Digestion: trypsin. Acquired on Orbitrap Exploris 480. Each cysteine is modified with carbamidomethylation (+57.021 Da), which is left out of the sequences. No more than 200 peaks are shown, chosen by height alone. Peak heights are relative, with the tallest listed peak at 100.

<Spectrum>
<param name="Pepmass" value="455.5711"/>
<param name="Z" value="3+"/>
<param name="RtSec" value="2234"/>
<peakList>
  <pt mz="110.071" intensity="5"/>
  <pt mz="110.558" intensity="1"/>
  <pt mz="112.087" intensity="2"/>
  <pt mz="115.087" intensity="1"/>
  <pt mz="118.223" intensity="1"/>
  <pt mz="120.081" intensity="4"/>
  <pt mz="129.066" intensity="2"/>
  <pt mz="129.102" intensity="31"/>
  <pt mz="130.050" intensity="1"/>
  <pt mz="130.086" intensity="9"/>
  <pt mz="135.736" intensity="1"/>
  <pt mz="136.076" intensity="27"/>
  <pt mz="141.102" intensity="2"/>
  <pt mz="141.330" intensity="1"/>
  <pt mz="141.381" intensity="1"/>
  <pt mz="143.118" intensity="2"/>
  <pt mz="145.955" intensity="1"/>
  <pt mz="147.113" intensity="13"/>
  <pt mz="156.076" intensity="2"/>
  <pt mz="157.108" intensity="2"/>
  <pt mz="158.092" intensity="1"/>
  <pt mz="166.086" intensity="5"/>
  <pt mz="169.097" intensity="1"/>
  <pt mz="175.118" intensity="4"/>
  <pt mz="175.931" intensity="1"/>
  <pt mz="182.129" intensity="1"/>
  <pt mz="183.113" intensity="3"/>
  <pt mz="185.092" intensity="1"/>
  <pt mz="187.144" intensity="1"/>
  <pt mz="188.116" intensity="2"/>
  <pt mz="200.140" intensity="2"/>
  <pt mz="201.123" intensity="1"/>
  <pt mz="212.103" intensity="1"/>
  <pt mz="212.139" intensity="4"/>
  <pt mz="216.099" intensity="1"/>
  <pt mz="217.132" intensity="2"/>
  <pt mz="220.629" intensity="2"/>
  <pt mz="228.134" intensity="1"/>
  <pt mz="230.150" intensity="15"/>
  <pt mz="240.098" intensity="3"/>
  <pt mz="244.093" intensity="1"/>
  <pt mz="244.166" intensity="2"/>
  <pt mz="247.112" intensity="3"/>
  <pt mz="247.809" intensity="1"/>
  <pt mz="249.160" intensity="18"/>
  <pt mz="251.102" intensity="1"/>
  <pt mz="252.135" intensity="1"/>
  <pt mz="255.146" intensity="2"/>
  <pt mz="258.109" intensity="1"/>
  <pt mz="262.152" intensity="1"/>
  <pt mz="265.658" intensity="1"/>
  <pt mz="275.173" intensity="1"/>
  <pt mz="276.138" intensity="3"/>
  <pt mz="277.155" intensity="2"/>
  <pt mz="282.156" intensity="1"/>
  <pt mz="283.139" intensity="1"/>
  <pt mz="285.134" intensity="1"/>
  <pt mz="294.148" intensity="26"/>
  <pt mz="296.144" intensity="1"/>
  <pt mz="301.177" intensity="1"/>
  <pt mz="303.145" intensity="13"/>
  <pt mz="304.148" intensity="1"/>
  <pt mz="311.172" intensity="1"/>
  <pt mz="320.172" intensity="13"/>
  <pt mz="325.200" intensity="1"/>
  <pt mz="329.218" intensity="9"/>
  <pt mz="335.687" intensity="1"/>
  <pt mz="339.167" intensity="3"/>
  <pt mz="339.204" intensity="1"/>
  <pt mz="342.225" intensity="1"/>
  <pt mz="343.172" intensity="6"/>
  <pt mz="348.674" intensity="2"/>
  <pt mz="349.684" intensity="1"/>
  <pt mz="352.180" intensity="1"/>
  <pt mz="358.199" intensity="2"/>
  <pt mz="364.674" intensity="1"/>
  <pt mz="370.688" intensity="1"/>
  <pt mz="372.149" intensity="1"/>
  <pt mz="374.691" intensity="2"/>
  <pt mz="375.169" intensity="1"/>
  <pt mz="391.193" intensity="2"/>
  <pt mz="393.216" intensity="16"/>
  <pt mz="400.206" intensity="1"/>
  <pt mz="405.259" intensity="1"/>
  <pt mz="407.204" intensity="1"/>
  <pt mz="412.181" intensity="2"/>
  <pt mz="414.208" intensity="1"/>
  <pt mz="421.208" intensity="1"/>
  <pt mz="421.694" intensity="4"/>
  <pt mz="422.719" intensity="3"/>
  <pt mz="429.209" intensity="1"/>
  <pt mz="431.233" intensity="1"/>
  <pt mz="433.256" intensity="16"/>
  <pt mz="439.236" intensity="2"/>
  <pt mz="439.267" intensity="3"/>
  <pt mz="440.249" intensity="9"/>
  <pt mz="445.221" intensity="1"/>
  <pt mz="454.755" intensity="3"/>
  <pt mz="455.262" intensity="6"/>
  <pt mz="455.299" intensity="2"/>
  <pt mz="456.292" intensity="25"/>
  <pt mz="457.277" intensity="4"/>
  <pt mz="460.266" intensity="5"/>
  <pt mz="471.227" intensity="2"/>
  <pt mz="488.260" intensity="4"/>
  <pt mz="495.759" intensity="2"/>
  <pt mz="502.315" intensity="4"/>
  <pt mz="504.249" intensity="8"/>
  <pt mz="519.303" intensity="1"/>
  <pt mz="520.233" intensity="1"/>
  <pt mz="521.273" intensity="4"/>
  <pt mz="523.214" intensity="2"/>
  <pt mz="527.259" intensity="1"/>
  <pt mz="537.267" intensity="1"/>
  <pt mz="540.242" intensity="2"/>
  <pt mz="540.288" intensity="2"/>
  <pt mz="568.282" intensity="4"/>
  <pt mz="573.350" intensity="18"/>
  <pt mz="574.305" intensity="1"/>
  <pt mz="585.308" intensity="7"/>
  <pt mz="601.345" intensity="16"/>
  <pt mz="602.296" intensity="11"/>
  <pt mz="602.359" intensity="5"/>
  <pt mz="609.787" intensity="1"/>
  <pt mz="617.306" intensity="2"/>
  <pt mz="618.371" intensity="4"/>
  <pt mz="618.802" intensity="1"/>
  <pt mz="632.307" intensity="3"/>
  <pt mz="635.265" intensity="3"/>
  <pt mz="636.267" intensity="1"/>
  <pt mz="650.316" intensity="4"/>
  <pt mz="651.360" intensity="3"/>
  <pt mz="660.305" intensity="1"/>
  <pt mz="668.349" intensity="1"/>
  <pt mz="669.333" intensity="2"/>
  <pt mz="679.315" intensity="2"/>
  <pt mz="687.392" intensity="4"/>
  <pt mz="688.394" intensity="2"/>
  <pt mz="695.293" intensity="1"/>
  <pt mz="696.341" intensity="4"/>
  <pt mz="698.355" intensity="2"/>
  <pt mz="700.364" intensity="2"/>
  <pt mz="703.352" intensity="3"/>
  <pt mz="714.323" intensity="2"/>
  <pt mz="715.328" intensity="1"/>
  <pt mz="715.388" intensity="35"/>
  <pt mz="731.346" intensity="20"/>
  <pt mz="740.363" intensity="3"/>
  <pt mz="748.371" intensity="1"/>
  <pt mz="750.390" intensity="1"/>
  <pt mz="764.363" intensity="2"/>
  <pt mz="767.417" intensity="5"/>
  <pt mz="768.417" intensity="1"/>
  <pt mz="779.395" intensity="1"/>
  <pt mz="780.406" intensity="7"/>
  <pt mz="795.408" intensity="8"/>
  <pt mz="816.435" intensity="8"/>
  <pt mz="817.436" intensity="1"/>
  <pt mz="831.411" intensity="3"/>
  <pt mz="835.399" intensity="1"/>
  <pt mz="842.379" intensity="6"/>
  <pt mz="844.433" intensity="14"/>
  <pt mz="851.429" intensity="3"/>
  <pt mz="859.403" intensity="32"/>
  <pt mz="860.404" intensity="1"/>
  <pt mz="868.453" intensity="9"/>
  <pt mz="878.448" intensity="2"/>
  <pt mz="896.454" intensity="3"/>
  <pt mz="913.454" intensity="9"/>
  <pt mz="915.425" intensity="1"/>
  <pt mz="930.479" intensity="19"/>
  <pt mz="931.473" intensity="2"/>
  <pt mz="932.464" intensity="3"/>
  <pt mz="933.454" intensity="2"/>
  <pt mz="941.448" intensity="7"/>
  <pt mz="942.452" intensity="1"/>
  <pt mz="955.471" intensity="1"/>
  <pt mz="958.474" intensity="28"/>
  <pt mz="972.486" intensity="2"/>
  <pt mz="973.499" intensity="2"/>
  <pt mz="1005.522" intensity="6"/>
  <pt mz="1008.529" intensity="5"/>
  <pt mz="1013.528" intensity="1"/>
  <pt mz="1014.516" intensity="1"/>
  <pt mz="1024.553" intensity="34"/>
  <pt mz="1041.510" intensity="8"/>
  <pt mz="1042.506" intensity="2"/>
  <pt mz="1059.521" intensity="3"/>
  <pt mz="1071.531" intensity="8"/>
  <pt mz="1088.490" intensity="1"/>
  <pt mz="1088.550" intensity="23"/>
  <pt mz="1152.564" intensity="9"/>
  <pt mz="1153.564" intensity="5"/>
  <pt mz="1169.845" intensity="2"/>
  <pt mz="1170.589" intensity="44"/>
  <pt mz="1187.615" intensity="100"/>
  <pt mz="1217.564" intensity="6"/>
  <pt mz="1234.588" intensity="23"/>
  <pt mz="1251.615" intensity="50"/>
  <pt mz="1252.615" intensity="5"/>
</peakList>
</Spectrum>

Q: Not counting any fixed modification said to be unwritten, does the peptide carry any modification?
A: Yes. To report: oxidation on M10.

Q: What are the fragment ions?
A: 147.11: y1, 294.15: y2, 393.22: y3, 521.27: y4, 650.32: y5, 764.36: y6, 835.40: y7, 1088.55: y9, 1251.62: y10, 277.16: b2, 433.26: b3, 217.13: b3++, 265.66: b4++, 601.35: b5, 301.18: b5++, 715.39: b6, 358.20: b6++, 844.43: b7, 422.72: b7++, 972.49: b8, 129.10: y1-H2O, 130.09: y1-NH3, 230.15: y2-CH4SO, 276.14: y2-H2O, 329.22: y3-CH4SO, 457.28: y4-CH4SO, 504.25: y4-NH3, 632.31: y5-H2O, 700.36: y6-CH4SO, 868.45: y8-CH4SO, 915.43: y8-NH3, 1024.55: y9-CH4SO, 1071.53: y9-NH3, 1187.62: y10-CH4SO, 1234.59: y10-NH3, 617.31: y10-H2O++, 698.36: b6-NH3, 349.68: b6-NH3++, 414.21: b7-NH3++, 955.47: b8-NH3, 249.16: a2, 405.26: a3, 573.35: a5, 687.39: a6, 816.44: a7, 283.14: int. PAN, 325.20: int. RPA, 372.15: int. NEQ, 375.17: int. QVM(ox), 412.18: int. PANE, 488.26: int. YRPA, 540.24: int. PANEQ, 112.09: immonium R-NH3, 136.08: immonium Y, 688.39: a6 iso1, 817.44: a7 iso1, 1252.62: y10 iso1

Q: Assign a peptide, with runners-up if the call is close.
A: LYRPANEQVM(ox)K
How sure: 99%

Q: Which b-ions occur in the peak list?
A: b2, b3, b4, b5, b6, b7 and b8.

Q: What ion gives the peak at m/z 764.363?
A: m/z 764.363 is due to y6, that is, the last 6 residues (NEQVMK), charge 1+.

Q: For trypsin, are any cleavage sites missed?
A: There are none.

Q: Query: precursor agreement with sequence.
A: Computed m/z 455.5712, giving -0.3 ppm error.